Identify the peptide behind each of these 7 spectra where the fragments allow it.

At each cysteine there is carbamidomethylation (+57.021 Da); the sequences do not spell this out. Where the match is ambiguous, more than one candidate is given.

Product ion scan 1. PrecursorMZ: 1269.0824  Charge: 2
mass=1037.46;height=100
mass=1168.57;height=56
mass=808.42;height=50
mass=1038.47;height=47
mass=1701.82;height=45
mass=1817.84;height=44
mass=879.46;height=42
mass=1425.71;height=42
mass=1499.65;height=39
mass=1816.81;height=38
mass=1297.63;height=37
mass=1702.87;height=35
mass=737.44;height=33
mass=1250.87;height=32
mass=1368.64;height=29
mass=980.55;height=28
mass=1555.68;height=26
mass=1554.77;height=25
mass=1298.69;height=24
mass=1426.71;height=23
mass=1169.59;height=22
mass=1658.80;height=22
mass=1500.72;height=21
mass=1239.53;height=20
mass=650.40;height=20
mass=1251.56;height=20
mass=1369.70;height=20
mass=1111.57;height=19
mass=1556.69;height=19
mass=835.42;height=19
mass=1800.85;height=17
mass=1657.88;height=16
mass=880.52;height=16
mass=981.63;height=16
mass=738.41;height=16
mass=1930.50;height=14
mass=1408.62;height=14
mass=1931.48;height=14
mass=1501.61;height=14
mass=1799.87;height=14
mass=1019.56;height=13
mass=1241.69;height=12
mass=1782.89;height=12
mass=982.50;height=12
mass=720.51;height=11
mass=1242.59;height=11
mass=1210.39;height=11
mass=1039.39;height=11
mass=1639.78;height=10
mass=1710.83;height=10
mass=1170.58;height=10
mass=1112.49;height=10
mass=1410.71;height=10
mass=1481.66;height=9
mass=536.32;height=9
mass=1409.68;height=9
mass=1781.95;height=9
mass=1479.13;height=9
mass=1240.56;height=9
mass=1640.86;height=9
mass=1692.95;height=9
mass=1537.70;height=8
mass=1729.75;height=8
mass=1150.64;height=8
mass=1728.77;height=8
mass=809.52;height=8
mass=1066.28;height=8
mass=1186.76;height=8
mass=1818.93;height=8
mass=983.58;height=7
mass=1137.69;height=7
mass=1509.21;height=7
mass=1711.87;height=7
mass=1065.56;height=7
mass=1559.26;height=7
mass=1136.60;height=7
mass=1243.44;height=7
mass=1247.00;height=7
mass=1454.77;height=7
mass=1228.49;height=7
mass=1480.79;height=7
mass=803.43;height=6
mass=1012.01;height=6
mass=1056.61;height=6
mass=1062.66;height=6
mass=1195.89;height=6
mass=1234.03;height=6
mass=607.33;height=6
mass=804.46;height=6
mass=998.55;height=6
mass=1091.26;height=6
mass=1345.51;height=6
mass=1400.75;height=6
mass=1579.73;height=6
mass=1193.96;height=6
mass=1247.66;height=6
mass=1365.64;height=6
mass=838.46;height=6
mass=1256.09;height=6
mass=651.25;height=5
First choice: no peptide assigned

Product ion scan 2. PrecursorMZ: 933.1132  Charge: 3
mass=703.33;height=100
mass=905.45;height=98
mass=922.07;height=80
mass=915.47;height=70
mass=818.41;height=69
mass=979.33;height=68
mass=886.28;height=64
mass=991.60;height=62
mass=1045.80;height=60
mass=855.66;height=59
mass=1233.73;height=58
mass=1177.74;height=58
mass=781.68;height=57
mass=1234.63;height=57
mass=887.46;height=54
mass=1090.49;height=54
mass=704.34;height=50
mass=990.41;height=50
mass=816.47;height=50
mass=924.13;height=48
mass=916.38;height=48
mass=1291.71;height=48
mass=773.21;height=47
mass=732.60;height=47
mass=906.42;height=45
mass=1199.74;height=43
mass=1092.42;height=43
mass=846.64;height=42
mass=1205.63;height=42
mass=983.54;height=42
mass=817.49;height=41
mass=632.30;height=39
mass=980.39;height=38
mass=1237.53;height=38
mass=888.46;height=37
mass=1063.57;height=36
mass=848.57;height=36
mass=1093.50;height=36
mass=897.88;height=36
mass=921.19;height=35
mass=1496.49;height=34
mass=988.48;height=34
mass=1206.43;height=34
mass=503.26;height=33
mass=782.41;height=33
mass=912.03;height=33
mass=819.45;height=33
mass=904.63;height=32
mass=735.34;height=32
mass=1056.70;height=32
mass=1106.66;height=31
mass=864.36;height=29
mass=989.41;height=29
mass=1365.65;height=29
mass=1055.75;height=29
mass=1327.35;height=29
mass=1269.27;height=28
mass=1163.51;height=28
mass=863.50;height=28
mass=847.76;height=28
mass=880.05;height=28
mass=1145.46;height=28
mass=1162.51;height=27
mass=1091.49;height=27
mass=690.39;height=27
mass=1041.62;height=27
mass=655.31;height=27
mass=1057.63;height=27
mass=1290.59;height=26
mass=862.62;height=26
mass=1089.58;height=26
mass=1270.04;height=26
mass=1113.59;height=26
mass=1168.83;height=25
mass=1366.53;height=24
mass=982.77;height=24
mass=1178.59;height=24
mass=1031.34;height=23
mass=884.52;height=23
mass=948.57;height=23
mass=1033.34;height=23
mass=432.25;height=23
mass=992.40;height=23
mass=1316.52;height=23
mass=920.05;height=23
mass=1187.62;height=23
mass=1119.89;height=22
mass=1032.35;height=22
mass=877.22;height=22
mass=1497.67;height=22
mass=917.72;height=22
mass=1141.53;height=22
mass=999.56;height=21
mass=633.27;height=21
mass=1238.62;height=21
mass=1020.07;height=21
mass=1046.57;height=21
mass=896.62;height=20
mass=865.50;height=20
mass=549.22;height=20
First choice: no peptide assigned

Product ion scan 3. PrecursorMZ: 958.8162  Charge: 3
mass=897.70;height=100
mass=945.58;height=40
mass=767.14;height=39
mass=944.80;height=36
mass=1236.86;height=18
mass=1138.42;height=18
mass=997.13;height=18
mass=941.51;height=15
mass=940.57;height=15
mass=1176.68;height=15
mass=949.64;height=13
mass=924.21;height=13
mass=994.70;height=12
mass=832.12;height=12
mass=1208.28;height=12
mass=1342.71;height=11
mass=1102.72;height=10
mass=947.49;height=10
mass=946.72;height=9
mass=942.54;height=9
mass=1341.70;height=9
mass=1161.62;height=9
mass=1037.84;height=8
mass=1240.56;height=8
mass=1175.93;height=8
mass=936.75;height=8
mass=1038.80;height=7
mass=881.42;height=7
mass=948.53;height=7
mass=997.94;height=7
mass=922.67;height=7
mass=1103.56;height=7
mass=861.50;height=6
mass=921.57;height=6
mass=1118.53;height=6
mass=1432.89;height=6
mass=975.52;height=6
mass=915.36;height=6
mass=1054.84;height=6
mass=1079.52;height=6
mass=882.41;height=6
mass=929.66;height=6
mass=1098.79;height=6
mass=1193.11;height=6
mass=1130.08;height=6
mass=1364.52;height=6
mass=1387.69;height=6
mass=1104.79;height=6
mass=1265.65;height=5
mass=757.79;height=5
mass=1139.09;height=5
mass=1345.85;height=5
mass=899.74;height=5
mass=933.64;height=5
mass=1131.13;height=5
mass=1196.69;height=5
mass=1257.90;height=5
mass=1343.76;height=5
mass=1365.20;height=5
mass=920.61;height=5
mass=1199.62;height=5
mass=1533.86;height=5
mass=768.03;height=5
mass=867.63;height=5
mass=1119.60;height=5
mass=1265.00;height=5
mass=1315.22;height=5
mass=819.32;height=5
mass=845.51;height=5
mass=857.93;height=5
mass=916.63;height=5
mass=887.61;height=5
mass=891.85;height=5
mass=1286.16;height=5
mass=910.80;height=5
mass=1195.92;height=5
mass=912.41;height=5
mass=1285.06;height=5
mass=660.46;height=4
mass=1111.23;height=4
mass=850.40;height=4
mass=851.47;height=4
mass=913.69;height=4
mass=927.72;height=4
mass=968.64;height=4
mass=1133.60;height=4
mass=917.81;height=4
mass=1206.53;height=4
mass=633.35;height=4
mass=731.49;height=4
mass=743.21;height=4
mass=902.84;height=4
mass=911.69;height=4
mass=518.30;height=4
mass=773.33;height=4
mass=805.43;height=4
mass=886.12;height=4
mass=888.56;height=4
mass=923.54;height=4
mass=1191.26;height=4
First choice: no reliable match

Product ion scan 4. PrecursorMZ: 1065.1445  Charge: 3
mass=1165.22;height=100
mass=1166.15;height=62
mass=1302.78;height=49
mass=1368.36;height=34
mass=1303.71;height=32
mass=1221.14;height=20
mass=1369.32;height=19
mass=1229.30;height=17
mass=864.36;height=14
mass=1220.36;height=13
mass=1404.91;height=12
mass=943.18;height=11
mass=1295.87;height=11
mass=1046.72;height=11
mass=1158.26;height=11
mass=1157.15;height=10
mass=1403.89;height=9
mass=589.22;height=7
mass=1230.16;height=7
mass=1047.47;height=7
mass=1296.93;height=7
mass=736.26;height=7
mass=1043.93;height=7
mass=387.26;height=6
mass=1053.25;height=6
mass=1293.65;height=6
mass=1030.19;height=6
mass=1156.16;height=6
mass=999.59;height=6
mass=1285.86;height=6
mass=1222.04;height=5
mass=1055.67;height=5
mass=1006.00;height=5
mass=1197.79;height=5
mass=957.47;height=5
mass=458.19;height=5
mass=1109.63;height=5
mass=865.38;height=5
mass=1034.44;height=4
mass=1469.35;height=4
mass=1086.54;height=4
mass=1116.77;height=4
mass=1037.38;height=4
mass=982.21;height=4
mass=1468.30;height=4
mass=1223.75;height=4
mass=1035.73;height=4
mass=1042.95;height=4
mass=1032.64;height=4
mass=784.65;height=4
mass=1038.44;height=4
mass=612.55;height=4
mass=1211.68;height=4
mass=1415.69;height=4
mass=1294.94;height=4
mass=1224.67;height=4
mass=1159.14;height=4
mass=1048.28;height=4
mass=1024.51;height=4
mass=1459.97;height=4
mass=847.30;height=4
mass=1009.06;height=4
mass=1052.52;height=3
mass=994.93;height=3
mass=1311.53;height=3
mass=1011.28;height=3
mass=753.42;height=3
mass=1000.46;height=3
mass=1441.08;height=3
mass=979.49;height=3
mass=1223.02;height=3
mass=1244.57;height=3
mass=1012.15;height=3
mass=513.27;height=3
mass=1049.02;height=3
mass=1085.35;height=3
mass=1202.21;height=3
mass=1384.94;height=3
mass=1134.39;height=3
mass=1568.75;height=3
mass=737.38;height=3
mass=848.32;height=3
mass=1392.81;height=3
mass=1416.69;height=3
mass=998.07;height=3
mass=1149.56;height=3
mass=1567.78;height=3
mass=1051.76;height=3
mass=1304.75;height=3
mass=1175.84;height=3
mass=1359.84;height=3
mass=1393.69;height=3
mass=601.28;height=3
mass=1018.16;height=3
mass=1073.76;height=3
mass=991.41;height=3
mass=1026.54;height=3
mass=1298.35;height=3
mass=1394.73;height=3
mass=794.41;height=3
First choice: no reliable match

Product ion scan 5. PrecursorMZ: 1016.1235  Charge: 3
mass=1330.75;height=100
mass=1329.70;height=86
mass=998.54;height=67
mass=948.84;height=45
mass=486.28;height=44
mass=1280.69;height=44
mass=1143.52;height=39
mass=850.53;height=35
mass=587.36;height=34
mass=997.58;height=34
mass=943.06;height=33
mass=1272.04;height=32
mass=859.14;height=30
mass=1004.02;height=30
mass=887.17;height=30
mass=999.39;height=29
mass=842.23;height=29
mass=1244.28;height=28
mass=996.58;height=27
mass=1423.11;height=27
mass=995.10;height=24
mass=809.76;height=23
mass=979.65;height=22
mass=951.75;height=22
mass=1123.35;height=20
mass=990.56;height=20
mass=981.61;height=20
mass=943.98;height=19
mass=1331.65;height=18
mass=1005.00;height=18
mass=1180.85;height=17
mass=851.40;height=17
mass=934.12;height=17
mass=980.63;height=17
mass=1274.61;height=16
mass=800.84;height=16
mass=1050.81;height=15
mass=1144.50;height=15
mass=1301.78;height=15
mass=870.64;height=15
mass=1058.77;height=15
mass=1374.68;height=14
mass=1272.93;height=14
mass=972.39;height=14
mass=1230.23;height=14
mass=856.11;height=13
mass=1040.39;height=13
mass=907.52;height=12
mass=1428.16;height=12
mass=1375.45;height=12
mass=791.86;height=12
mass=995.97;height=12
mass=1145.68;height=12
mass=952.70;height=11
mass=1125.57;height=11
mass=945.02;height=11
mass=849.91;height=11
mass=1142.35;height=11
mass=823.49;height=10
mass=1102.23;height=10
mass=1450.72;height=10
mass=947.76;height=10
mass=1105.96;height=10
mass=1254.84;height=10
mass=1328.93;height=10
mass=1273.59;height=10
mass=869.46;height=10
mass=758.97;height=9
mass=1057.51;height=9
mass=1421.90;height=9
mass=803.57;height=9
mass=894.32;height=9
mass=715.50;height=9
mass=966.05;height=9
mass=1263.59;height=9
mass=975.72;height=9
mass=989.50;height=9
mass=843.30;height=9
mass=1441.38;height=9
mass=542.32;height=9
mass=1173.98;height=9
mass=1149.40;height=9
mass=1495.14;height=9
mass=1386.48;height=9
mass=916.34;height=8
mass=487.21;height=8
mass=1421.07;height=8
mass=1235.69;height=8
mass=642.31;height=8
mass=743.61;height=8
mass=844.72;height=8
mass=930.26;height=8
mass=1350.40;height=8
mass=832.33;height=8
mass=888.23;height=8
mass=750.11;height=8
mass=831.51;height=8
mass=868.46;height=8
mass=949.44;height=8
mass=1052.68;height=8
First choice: unidentified

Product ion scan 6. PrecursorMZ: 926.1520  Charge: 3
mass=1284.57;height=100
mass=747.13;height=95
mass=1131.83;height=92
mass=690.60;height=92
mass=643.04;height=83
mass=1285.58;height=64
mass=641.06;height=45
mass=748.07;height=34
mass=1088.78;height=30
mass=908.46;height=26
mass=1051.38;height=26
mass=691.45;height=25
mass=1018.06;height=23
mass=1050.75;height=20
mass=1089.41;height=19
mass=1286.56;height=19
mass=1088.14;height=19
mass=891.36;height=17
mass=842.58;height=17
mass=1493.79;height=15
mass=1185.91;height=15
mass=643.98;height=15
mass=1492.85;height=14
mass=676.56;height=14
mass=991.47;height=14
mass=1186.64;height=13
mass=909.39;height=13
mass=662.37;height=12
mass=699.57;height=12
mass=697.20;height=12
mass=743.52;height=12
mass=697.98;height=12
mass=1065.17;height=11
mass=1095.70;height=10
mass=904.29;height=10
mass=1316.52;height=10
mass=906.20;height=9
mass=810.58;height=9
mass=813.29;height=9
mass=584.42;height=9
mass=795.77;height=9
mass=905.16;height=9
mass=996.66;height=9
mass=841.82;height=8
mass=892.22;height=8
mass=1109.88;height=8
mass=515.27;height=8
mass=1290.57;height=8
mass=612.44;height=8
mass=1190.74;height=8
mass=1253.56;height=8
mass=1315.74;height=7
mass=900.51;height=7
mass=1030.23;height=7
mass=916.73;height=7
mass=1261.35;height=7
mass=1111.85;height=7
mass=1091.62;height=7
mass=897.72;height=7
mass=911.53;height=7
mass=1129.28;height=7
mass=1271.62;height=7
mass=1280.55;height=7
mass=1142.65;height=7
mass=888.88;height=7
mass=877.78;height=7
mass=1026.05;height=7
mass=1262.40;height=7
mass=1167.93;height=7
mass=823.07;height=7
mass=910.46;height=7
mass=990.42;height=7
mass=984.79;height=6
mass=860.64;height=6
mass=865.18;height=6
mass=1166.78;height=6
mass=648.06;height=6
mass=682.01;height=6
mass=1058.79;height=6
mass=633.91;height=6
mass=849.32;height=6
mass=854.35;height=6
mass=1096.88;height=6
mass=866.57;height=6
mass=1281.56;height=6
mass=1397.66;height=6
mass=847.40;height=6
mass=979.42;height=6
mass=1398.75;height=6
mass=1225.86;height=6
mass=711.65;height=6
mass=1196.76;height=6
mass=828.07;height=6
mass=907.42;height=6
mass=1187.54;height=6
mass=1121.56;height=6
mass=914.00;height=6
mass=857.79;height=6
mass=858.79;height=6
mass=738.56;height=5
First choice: none found

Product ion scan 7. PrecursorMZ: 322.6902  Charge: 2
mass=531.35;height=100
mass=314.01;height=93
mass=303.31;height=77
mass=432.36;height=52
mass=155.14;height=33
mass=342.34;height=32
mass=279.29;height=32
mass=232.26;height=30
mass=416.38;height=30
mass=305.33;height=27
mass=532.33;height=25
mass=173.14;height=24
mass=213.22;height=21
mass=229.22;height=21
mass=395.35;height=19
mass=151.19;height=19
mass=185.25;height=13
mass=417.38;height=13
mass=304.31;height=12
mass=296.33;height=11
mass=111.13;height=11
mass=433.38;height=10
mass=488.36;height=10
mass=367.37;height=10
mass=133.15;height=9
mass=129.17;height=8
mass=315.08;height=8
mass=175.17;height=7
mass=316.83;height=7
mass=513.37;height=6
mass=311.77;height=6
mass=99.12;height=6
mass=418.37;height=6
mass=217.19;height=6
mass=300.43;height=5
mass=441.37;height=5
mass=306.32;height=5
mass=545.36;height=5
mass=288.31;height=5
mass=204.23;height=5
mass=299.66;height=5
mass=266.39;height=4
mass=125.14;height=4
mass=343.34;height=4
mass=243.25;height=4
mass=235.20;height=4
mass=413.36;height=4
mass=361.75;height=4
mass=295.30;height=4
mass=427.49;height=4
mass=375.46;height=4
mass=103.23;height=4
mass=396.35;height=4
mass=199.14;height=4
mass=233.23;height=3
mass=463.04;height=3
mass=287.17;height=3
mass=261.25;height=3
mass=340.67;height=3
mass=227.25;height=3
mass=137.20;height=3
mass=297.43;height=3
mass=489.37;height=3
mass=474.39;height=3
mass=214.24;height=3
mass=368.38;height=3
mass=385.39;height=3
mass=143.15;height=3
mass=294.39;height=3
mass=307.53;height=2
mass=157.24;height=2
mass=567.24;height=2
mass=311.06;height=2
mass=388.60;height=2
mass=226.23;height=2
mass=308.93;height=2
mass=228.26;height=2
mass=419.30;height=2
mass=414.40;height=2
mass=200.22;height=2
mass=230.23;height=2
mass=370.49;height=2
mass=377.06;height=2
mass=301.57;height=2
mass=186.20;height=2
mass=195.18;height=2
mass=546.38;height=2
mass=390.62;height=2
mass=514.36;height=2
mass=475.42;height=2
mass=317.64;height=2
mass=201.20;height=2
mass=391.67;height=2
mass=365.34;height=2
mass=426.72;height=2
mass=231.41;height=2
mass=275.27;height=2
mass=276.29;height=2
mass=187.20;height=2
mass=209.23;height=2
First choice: unidentified

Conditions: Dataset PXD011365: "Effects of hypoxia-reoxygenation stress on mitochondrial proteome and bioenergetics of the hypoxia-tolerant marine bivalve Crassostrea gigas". organism=Magallana gigas. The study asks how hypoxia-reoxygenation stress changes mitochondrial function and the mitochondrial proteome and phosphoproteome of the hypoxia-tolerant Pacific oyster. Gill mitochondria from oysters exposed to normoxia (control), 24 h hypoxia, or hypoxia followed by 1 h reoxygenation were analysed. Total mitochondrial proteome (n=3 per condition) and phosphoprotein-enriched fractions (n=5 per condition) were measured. Proteins were proteolysed with trypsin. MS2 resolution: low (0.5 m/z tolerance).